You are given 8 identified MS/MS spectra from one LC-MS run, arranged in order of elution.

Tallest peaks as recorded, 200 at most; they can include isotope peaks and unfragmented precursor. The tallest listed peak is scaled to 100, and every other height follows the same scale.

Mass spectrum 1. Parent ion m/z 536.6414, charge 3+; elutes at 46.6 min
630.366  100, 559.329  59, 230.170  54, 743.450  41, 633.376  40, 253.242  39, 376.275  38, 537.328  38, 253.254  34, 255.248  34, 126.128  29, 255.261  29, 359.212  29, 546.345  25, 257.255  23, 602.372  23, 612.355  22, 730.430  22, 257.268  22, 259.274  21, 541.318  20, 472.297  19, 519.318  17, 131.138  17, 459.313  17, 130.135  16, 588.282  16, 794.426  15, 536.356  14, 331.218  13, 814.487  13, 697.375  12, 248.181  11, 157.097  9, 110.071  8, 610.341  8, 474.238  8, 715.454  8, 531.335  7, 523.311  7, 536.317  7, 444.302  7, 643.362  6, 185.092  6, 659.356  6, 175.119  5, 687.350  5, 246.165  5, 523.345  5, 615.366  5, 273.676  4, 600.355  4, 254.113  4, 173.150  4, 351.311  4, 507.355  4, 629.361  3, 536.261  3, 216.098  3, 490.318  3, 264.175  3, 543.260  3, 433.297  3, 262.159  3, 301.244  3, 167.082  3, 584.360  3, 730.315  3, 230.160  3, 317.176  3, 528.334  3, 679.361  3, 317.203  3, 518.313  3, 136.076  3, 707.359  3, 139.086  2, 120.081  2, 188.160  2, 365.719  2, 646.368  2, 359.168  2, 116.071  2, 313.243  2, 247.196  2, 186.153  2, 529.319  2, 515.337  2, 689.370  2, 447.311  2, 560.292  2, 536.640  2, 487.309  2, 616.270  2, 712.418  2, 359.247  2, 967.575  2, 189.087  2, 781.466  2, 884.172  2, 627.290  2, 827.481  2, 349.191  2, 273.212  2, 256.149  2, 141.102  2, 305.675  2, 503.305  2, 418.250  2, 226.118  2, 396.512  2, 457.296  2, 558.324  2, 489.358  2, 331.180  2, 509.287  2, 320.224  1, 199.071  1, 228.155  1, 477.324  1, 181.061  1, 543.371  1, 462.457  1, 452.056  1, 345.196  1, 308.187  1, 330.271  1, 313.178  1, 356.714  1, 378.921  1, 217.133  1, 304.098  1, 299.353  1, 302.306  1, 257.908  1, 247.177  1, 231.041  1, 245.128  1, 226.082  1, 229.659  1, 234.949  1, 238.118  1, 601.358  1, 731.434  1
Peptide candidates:
#1 [+229.1629]-EISALAPSSM[+15.9949]K[+229.1629] (very high, 99%)
Molecular formula: C64[13C]8H124N14[15N]2O22S; Backbone bonds with an ion: 10 of 10; Neutral mass: 1606.902 Da
Marked peaks:
630.366: b4
559.329: b3
230.170: tag ion
743.450: b5
633.376: y4-CH4SO
376.275: y1
126.128: tag reporter
359.212: b1
546.345: y3-CH4SO
602.372: a4
612.355: b4-H2O
730.430: y5-CH4SO
541.318: b3-H2O
472.297: b2
131.138: tag reporter
459.313: y2-CH4SO
130.135: tag reporter
794.426: y5
331.218: a1
814.487: b6
697.375: y4
157.097: int. PS-CO
610.341: y3
715.454: a5
531.335: a3
523.311: y2
444.302: a2
185.092: int. PS
273.676: y3-CH4SO++
262.159: y2++
167.082: int. PS-H2O
230.160: y2-CH4SO++
679.361: y4-H2O
536.640: precursor+++
359.247: y1-NH3
349.191: y4++
305.675: y3++
731.434: y5-CH4SO 13C

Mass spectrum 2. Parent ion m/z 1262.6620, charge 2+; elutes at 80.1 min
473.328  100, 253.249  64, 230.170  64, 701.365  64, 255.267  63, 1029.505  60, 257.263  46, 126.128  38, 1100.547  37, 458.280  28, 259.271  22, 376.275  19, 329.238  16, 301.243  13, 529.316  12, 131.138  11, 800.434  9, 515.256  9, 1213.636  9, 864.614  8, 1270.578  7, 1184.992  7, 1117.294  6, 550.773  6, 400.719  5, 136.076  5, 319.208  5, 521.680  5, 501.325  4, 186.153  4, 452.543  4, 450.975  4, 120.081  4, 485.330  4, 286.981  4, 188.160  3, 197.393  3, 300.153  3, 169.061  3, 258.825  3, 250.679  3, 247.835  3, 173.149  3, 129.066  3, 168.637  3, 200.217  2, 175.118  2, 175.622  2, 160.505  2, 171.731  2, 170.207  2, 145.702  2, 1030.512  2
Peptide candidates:
#1 [+229.1629]-VEAGDVNDAIIVGGC[+45.9877]SYIPK[+229.1629] (high, 90%)
Neutral mass: 2523.309 Da
Marked peaks:
473.328: y2
230.170: tag ion
701.365: b5
1029.505: b8
126.128: tag reporter
1100.547: b9
458.280: b2
376.275: y1
329.238: b1
301.243: a1
529.316: b3
131.138: tag reporter
800.434: b6
136.076: imm Y
501.325: a3
300.153: int. DAI
129.066: int. AG
1030.512: b8 13C

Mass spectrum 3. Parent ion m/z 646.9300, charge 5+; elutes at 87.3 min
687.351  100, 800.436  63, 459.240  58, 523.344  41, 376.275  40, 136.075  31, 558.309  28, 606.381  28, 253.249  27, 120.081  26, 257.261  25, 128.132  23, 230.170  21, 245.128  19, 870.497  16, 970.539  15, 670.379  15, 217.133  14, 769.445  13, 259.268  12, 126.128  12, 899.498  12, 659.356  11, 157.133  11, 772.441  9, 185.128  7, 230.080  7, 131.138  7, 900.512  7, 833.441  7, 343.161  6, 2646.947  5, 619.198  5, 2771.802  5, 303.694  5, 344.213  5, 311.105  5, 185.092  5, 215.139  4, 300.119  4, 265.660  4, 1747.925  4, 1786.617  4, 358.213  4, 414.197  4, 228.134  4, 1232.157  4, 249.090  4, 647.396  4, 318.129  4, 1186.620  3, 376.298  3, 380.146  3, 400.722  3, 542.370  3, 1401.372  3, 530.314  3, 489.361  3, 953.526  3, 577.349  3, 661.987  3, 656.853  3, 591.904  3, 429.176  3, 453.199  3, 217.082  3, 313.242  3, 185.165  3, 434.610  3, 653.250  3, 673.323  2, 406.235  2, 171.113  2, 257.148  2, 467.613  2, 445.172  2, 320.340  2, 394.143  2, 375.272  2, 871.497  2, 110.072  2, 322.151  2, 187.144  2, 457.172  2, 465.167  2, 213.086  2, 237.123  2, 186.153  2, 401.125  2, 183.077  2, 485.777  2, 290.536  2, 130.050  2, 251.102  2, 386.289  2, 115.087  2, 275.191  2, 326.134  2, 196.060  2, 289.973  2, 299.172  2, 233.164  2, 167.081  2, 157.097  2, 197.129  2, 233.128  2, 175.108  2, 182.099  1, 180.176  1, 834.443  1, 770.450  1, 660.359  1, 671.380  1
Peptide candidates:
#1 [+229.1629]-NDVELVAINDPFITTDYM[+15.9949]TYM[+15.9949]FK[+229.1629] (very high, 99%)
Molecular formula: C141[13C]8H226N28[15N]2O45S2; Backbone bonds with an ion: 11 of 22; Protein match: Glyceraldehyde-3-phosphate dehydrogenase (KIW84_052836, A0A9D4WR48); Neutral mass: 3229.614 Da
Marked peaks:
687.351: b4
800.436: b5
459.240: b2
523.344: y2
376.275: y1
136.075: imm Y
558.309: b3
606.381: y3-CH4SO
120.081: imm F
128.132: tag reporter
230.170: tag ion
245.128: int. PF
870.497: y5-CH4SO
970.539: b7
670.379: y3
217.133: int. PF-CO
769.445: y4-CH4SO
126.128: tag reporter
899.498: b6
659.356: a4
157.133: int. AI-CO
772.441: a5
185.128: int. AI
131.138: tag reporter
833.441: y4
343.161: int. IND
344.213: b1
311.105: int. YM[+15.9949]
185.092: int. DP-CO
215.139: int. IT
300.119: int. TTD-H2O
358.213: int. PFI
414.197: int. AIND
228.134: int. IN
249.090: int. M[+15.9949]T
318.129: int. TTD
380.146: int. TDY
530.314: a3
217.082: int. TD
171.113: int. VA
871.497: y5-CH4SO 13C
187.144: int. IT-CO
213.086: int. DP
299.172: int. AIN
197.129: int. IT-H2O
834.443: y4 13C
770.450: y4-CH4SO 13C
660.359: a4 13C
671.380: y3 13C

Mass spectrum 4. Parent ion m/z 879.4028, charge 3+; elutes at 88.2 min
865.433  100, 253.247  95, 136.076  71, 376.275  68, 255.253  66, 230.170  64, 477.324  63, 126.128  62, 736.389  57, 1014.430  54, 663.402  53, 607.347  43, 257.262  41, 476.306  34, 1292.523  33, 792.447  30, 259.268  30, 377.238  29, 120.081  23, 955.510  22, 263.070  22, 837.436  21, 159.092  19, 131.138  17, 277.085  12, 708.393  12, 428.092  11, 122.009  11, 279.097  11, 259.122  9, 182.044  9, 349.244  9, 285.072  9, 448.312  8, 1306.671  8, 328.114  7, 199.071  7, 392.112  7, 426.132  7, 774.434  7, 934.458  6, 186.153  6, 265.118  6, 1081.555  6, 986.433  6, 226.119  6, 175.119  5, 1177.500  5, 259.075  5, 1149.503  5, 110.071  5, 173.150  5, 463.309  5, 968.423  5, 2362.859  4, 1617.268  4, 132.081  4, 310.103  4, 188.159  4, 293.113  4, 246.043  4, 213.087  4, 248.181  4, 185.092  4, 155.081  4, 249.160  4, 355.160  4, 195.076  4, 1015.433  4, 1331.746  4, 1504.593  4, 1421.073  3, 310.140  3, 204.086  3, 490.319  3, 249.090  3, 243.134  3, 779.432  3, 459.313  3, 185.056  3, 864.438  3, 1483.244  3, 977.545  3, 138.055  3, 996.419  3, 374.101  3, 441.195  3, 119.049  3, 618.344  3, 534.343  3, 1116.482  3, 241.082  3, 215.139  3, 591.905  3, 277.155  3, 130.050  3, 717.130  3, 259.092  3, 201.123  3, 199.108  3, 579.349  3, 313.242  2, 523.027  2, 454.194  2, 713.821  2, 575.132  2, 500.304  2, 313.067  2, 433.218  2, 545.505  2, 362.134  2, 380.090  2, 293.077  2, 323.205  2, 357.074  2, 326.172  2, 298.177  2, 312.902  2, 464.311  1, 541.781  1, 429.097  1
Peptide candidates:
#1 [+229.1629]-FVMEEC[+45.9877]YDM[+15.9949]ELYEWTK[+229.1629] (high, 90%)
Protein match: Elongation factor 1-gamma (KIW84_040009, A0A9D4X517); Neutral mass: 2635.187 Da
Marked peaks:
865.433: b5
136.076: imm Y
376.275: y1
230.170: tag ion
477.324: y2
126.128: tag reporter
736.389: b4
1014.430: b6
663.402: y3
607.347: b3
476.306: b2
1292.523: b8
792.447: y4
377.238: b1
120.081: imm F
955.510: y5
263.070: int. DM[+15.9949]
837.436: a5
159.092: imm W
131.138: tag reporter
277.085: int. M[+15.9949]E
708.393: a4
428.092: int. C[+45.9877]YD
279.097: int. YD
349.244: a1
285.072: int. C[+45.9877]Y-CO
448.312: a2
392.112: int. DM[+15.9949]E
426.132: int. YDM[+15.9949]
774.434: y4-H2O
265.118: int. YE-CO
986.433: a6
1177.500: b7
259.075: int. M[+15.9949]E-H2O
1149.503: a7
293.113: int. YE
249.160: int. LY-CO
1015.433: b6 13C
1504.593: b10-CH4SO
249.090: int. M[+15.9949]E-CO
243.134: int. EL
459.313: y2-H2O
996.419: b6-H2O
374.101: int. DM[+15.9949]E-H2O
241.082: int. EE-H2O
215.139: int. EL-CO
277.155: int. LY
259.092: int. EE
579.349: a3
575.132: int. C[+45.9877]YDM[+15.9949]
313.067: int. C[+45.9877]Y
429.097: int. C[+45.9877]YD 13C

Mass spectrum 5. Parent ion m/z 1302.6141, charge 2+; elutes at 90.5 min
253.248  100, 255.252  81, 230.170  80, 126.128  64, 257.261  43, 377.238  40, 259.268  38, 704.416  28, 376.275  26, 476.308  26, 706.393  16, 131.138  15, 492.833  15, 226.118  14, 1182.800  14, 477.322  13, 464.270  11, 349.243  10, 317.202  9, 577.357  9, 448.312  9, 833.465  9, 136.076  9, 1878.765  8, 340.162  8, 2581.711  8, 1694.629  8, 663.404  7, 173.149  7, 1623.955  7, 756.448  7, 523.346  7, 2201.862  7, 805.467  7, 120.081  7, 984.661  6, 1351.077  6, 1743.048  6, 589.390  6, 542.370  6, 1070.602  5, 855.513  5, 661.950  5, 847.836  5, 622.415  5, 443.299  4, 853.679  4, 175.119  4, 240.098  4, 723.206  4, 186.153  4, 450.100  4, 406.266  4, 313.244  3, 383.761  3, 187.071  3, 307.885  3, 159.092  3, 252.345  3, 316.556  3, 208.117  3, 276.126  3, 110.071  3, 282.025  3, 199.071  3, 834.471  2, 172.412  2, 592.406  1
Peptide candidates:
#1 [+229.1629]-FVIDEC[+45.9877]YDM[+15.9949]ELYEWTK[+229.1629] (high, 90%)
Neutral mass: 2603.214 Da
Marked peaks:
230.170: tag ion
126.128: tag reporter
377.238: b1
704.416: b4
376.275: y1
476.308: b2
131.138: tag reporter
477.322: y2
349.243: a1
448.312: a2
833.465: b5
136.076: imm Y
663.404: y3
805.467: a5
120.081: imm F
589.390: b3
159.092: imm W
834.471: b5 13C

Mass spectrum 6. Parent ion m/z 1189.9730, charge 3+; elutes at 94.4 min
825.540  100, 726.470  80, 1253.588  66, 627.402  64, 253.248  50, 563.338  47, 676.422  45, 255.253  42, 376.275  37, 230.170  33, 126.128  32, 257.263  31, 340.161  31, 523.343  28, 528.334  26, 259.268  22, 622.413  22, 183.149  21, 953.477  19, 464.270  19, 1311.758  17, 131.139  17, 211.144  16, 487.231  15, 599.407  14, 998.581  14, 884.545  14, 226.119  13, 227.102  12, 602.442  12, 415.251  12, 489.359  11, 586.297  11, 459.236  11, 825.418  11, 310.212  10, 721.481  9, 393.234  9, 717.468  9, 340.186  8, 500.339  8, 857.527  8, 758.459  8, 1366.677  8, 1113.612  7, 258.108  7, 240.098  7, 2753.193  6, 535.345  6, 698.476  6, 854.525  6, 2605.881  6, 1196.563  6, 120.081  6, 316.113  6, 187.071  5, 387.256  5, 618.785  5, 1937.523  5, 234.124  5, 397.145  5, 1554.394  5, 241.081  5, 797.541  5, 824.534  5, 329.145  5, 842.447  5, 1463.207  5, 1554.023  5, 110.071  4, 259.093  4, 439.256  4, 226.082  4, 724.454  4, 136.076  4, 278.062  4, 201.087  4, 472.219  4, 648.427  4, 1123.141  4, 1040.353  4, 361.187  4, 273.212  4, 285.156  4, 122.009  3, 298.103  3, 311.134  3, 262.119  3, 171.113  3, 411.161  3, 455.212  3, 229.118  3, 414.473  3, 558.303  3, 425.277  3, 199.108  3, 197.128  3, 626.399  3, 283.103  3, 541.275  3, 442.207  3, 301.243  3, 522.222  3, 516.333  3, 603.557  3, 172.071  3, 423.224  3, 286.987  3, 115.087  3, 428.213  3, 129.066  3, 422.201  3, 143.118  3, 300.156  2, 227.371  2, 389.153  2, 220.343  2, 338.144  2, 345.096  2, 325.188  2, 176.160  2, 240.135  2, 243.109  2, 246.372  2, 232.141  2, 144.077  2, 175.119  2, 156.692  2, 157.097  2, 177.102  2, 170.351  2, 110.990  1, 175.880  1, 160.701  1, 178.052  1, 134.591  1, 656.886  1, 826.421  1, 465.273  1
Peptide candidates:
#1 [+229.1629]-YAVIC[+45.9877]QENGLVPIVEPEILVDGSHDILK[+229.1629] (high, 90%)
Neutral mass: 3566.897 Da
Marked peaks:
1253.588: b9
563.338: b3
676.422: b4
376.275: y1
230.170: tag ion
126.128: tag reporter
953.477: b6
464.270: b2
131.139: tag reporter
998.581: y7
602.442: y3
489.359: y2
825.418: b5
310.212: int. LVP
393.234: b1
717.468: y4
340.186: int. PEI
1366.677: b10
1113.612: y8
535.345: a3
854.525: y5
1196.563: b8
397.145: int. DGSH
110.071: imm H
439.256: int. PIVE
136.076: imm Y
648.427: a4
285.156: int. NGL
455.212: int. VEPE
826.421: b5 13C
465.273: b2 13C

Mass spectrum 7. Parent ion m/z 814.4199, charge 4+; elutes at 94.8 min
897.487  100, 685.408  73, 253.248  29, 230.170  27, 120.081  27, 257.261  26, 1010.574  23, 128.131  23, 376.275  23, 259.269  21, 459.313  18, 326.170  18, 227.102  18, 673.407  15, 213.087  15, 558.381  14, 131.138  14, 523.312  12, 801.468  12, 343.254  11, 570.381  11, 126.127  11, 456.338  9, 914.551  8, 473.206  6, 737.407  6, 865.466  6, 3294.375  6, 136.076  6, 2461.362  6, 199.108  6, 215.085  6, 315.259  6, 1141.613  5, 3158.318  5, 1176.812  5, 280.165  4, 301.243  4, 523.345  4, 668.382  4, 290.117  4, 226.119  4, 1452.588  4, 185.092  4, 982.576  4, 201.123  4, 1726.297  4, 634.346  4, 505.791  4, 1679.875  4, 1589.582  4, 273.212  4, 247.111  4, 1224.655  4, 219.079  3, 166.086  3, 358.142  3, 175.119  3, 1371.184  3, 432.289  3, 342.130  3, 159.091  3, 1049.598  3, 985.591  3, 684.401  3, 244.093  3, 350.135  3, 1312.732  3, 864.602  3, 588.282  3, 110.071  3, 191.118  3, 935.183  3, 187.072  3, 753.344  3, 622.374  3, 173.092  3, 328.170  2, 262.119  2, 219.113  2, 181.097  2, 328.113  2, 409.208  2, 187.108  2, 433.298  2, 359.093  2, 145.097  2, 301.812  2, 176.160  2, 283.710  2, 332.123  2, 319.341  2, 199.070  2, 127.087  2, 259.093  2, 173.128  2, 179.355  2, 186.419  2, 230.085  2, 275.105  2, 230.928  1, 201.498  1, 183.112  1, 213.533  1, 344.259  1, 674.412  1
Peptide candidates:
#1 [+229.1629]-ILNDPDLMTAFSDPEVM[+15.9949]AALQDVM[+15.9949]K[+229.1629] (very high, 99%)
Molecular formula: C136[13C]8H234N30[15N]2O46S3; Backbone bonds with an ion: 12 of 24; Protein match: STI1 domain-containing protein (KIW84_042089, A0A9D4XES0); Neutral mass: 3253.650 Da
Marked peaks:
897.487: b6
685.408: b4
230.170: tag ion
120.081: imm F
1010.574: b7
128.131: tag reporter
376.275: y1
459.313: y2-CH4SO
326.170: int. PDL
227.102: int. PE
673.407: y4-CH4SO
213.087: int. DP
558.381: y3-CH4SO
131.138: tag reporter
523.312: y2
801.468: y5-CH4SO
343.254: b1
570.381: b3
126.127: tag reporter
456.338: b2
914.551: y6-CH4SO
473.206: int. PEVM[+15.9949]
737.407: y4
865.466: y5
199.108: int. PE-CO
315.259: a1
1141.613: b8
668.382: b4-NH3
290.117: int. M[+15.9949]AA
185.092: int. DP-CO
982.576: a7
247.111: int. VM[+15.9949]
1224.655: b9-H2O
219.079: int. M[+15.9949]A
342.130: int. DPE
985.591: y7-CH4SO
244.093: int. QD
350.135: int. FSD
191.118: int. AF-CO
622.374: y3
173.092: int. TA
219.113: int. AF
328.113: int. DPD
145.097: int. TA-CO
332.123: int. FSD-H2O
344.259: b1 13C
674.412: y4-CH4SO 13C

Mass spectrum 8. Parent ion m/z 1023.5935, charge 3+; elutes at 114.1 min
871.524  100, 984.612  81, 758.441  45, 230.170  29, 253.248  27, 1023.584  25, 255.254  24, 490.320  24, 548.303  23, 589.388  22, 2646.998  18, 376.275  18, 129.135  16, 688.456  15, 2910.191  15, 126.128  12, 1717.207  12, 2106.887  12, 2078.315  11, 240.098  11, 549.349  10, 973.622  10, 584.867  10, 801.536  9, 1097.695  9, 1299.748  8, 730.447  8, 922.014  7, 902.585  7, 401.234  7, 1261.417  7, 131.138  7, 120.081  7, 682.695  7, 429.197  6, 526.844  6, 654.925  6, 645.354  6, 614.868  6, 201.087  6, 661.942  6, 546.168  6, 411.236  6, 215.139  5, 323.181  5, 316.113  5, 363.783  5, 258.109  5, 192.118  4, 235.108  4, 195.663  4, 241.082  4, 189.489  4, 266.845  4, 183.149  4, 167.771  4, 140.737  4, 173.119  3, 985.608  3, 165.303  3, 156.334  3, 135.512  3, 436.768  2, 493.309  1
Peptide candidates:
#1 [+229.1629]-NGFPILIIAEDIEQEALATLVVNK[+229.1629] (very high, 99%)
Molecular formula: C135[13C]8H236N30[15N]2O41; Backbone bonds with an ion: 14 of 23; Protein match: RuBisCO large subunit-binding protein subunit beta, chloroplastic (KIW84_060500, A0A9D4W1M3); Neutral mass: 3067.759 Da
Marked peaks:
871.524: b6
984.612: b7
758.441: b5
230.170: tag ion
490.320: y2
548.303: b3
589.388: y3
376.275: y1
129.135: tag reporter
688.456: y4
126.128: tag reporter
240.098: int. EQ-H2O
973.622: y7
801.536: y5
1097.695: b8
730.447: a5
902.585: y6
401.234: b2
131.138: tag reporter
120.081: imm F
429.197: int. IAED
645.354: b4
201.087: int. AE
215.139: int. TL
316.113: int. AED
258.109: int. EQ
985.608: b7 13C

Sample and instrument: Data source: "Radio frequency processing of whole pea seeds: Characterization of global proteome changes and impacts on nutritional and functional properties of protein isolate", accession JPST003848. This sample is of Lathyrus oleraceus subsp. oleraceus origin. Sample conditions: material: seed protein isolate. Cleaved with trypsin. MS instrument: Q Exactive.